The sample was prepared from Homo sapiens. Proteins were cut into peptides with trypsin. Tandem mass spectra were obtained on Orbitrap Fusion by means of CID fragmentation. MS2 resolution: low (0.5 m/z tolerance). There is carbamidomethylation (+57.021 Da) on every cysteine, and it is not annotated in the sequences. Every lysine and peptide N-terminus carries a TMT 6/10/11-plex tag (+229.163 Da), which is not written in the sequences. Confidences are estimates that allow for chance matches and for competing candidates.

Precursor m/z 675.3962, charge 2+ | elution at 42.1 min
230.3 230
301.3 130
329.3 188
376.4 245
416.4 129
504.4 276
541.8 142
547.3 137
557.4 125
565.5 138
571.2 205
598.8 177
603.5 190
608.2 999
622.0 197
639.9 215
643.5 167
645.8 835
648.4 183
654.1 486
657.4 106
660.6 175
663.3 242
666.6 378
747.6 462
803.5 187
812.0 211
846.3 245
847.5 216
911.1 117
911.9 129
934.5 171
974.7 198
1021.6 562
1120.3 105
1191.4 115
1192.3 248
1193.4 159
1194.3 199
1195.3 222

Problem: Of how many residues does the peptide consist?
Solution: 8 residues.

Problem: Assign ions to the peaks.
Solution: y7 at 1021.6, b5 at 747.6, precursor-H2O^2+ at 666.6, y2 at 504.4, y1 at 376.4, b7 at 974.7, y3 at 603.5, b1 at 329.3, y5 at 803.5, a4 at 648.4, y6 at 934.5, b3 at 547.3, a1 at 301.3, b2 at 416.4

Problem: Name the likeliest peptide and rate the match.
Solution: {"VSMEAVQK": "99%"}

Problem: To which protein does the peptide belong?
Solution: Quinone oxidoreductase-like protein 1 (CRYZL1, O95825), residues 331 to 338.